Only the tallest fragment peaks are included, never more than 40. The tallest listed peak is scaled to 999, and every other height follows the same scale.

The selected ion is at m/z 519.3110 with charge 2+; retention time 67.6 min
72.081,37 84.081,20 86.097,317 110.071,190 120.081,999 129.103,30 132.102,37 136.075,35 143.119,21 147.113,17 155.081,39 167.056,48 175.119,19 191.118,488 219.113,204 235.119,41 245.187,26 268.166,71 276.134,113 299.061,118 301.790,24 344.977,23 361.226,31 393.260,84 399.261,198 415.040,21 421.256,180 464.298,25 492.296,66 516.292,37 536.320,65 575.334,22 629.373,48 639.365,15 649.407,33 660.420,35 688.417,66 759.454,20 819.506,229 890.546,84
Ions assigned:
y1+: 132.102
y2+: 245.187
y4+: 399.261
y5+: 536.320
y6+: 649.407
y8+: 819.506
y9+: 890.546
b2+: 219.113
b3+: 276.134
b6+: 639.365
a2+: 191.118
PG internal: 155.081
HP internal: 235.119
PGI internal: 268.166
GLIH internal: 421.256
Imm-L/I: 86.097
Imm-H: 110.071
Imm-F: 120.081
Suggested sequence: FAGLIHPGIL (confidence 99%)
Modified residues: none | Bonds covered: 8 of 9 | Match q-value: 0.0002 | Protein match: Formamidase (SMACR_03522, A0A8S9A2L7) | Position in protein: 150-159 | Residues whose order the peaks leave open: P7-G8

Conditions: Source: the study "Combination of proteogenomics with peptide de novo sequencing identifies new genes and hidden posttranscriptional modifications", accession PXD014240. Taxon: Sordaria macrospora. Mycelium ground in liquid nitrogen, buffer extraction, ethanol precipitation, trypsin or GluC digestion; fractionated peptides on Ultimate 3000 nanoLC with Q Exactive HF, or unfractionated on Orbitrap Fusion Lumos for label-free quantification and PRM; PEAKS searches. Experimental condition: strain: R19027 (wild type); genotype: wild type; genome: PRJNA391581; material: mycelium; time: 7 days; medium: BMM liquid medium; method: trypsin digestion, pH 8. Enzymatic digestion was performed using trypsin.